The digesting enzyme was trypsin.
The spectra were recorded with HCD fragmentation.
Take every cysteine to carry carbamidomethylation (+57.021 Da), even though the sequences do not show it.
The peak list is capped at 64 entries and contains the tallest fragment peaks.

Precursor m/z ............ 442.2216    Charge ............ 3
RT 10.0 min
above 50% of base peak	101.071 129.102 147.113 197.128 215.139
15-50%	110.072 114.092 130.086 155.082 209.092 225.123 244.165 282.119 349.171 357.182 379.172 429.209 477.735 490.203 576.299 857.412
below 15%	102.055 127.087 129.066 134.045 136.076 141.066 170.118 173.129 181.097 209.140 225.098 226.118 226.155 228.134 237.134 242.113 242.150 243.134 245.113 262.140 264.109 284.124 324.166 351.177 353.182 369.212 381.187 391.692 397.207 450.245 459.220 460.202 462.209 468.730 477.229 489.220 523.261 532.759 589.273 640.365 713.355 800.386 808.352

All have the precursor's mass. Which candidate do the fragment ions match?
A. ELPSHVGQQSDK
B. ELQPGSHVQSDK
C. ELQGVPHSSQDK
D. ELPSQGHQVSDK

Candidate B, ELQPGSHVQSDK. b and y ion matches: 6 for A, 12 for B, 5 for C and 7 for D.

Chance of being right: 99%
Fragment ions: 101.071 is Imm-Q, 102.055 is a1, 110.072 is Imm-H, 127.087 is int. PG-28, 129.102 is y1-18, 130.086 is y1-17, 147.113 is y1, 155.082 is int. PG, 209.140 is int. HV-28, 215.139 is a2, 225.098 is int. SH, 225.123 is b2-18, 226.118 is int. QP, 228.134 is int. VQ, 237.134 is int. HV, 242.113 is int. PGS, 242.150 is int. LQ, 243.134 is b2, 245.113 is y2-17, 262.140 is y2, 264.109 is int. GSH-18, 282.119 is int. GSH, 324.166 is int. SHV, 349.171 is y3, 353.182 is b3-18, 357.182 is y6^2, 379.172 is int. PGSH, 381.187 is int. GSHV, 391.692 is y7-18^2, 429.209 is y8^2, 459.220 is y4-18, 460.202 is y4-17, 468.730 is y9-18^2, 477.229 is y4, 477.735 is y9^2, 523.261 is b10-18^2, 532.759 is y10-18^2, 576.299 is y5, 713.355 is y6, 800.386 is y7, 857.412 is y8